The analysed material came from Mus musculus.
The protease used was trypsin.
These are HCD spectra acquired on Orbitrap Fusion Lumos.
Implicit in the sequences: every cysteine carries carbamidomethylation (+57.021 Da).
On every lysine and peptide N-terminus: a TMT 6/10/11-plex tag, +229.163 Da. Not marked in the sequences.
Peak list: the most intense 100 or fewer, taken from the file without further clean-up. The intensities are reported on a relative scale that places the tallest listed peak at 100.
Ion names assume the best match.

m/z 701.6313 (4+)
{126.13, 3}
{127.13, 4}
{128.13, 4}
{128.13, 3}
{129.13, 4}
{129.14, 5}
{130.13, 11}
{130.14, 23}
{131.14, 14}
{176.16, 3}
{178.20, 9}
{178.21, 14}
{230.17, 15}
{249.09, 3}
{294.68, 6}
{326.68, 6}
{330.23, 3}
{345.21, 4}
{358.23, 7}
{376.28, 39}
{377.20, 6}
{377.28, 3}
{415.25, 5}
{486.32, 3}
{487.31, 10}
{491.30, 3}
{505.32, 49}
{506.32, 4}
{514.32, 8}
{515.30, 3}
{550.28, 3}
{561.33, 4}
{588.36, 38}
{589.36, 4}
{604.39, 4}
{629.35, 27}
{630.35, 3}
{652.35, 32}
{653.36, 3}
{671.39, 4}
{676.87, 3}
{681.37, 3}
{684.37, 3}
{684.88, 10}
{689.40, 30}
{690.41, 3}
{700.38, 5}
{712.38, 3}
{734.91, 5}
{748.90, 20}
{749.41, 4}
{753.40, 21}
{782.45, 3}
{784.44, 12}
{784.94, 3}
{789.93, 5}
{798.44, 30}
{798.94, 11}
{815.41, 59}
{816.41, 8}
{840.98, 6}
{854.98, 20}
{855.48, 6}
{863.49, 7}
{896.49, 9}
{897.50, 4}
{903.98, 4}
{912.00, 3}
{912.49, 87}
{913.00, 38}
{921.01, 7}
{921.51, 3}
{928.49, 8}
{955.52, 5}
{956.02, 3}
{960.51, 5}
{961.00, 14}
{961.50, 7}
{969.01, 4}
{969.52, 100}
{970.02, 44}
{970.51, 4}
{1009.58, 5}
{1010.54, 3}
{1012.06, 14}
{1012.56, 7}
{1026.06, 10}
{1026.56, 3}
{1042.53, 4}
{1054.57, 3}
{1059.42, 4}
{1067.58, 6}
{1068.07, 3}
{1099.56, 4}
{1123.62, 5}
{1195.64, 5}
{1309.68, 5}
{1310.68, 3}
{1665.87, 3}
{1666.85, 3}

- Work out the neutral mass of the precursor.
  Neutral mass = 4 × (m/z − 1.00728) = 2802.496 Da.

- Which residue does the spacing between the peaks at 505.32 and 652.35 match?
  The peaks are 147.03 apart, matching methionine (M) with oxidation with residue mass 147.04.

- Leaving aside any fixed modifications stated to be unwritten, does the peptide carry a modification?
  Yes. Modification(s): oxidation on M19.

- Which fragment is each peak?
  376.28 y1 +K; 505.32 y2 +E; 652.35 y3 +M[+15.9949]; 326.68 y3(2+); 753.40 y4 +T; 377.20 y4(2+); 358.23 b1 +Q; 415.25 b2 +G; 514.32 b3 +V; 629.35 b4 +D; 815.41 b6 +AD; 928.49 b7 +I; 1042.53 b8 +N; 1099.56 b9 +G; 684.88 b11(2+) +LR; 748.90 b12(2+) +Q; 798.44 b13(2+) +V; 854.98 b14(2+) +L; 912.49 b15(2+) +D; 969.52 b16(2+) +N; 1026.06 b17(2+) +L; 487.31 y2-18; 588.36 y3-64; 294.68 y3-64(2+); 689.40 y4-64; 345.21 y4-64(2+); 789.93 b13-17(2+); 903.98 b15-17(2+); 960.51 b16-18(2+); 961.00 b16-17(2+); 1067.58 b18-18(2+); 330.23 a1; 486.32 a3; 249.09 internal TM[+15.9949]; 230.17 whole tag; 126.13 reporter ion; 127.13 reporter ion; 128.13 reporter ion; 128.13 reporter ion; 129.13 reporter ion; 129.14 reporter ion; 130.13 reporter ion; 130.14 reporter ion; 131.14 reporter ion; 377.28 y1 iso1; 506.32 y2 iso1; 589.36 y3-64 iso1; 630.35 b4 iso1; 653.36 y3 iso1; 690.41 y4-64 iso1; 749.41 b12(2+) iso1; 798.94 b13(2+) iso1; 816.41 b6 iso1; 855.48 b14(2+) iso1; 913.00 b15(2+) iso1; 961.50 b16-17(2+) iso1; 970.02 b16(2+) iso1; 970.51 b16(2+) iso2; 1026.56 b17(2+) iso1; 1068.07 b18-18(2+) iso1

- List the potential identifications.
  QGVDADINGLRQVLDNLTM[+15.9949]EK
Confidence in the match: 99%
Alternatives: none in contention

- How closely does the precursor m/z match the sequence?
  The calculated m/z is 701.6311, so the error is +0.3 ppm.

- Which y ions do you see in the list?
  y1, y2, y3 and y4.

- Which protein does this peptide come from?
  Keratin, type I cytoskeletal 9 (KRT9, P35527, Homo sapiens), residues 251 to 271.